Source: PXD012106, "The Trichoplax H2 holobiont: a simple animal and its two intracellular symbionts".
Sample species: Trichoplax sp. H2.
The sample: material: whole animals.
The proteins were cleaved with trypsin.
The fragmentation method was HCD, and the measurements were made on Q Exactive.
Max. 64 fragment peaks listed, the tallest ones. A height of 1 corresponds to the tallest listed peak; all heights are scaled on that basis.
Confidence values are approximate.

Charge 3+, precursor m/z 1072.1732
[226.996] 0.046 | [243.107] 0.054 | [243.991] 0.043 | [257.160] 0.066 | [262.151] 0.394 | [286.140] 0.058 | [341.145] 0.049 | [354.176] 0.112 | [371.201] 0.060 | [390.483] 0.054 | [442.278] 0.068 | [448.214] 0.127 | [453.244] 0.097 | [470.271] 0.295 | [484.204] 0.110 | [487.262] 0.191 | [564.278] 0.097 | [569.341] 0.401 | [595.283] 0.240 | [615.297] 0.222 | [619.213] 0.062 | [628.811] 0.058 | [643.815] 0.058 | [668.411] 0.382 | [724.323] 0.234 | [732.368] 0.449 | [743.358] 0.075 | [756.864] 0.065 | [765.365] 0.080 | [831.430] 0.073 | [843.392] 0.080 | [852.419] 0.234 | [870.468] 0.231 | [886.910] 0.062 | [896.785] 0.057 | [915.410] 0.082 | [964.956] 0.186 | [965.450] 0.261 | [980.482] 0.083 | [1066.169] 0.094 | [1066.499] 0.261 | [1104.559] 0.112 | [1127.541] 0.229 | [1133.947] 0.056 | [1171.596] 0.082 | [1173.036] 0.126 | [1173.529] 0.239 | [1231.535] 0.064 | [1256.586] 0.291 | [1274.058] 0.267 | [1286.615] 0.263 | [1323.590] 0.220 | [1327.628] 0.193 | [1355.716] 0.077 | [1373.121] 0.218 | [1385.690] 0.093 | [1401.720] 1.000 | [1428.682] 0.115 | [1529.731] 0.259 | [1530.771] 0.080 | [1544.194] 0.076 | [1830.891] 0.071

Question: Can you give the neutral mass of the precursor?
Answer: 3213.498 Da, calculated as (m/z − 1.00728) × 3.

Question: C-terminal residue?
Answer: R, arginine.

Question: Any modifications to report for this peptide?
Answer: Nope.

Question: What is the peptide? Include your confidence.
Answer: KGANVVVSDTAEDVGNETTAEFQKEFGESR
Certainty: 99%

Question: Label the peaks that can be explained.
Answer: 243.107 [int GAN] | 257.160 [b3] | 262.151 [y2] | 354.176 [b4-NH3] | 371.201 [b4] | 442.278 [a5] | 448.214 [y4] | 453.244 [b5-NH3] | 470.271 [b5] | 564.278 [y9^2+] | 569.341 [b6] | 595.283 [y5] | 643.815 [b13^2+] | 668.411 [b7] | 724.323 [y6] | 765.365 [y13^2+] | 843.392 [b17^2+] | 852.419 [y7] | 870.468 [b9] | 886.910 [y15^2+] | 915.410 [y16^2+] | 964.956 [y17^2+] | 965.450 [y17^2+ iso1] | 980.482 [y8] | 1066.169 [prec-H2O^3+] | 1066.499 [prec-NH3^3+] | 1127.541 [y9] | 1171.596 [b12] | 1173.036 [y21^2+] | 1173.529 [b23-NH3^2+] | 1256.586 [y10] | 1274.058 [y23^2+] | 1286.615 [b13] | 1323.590 [y24^2+] | 1327.628 [y11] | 1373.121 [y25^2+] | 1385.690 [b14] | 1428.682 [y12] | 1529.731 [y13]

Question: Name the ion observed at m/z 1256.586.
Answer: m/z 1256.586 = y10; the last 10 residues (EFQKEFGESR), charge 1+.

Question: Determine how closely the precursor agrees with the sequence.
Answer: A theoretical m/z of 1072.1760 puts the error at -2.6 ppm.

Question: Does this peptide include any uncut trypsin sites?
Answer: Uncut after K1 and K24; total 2.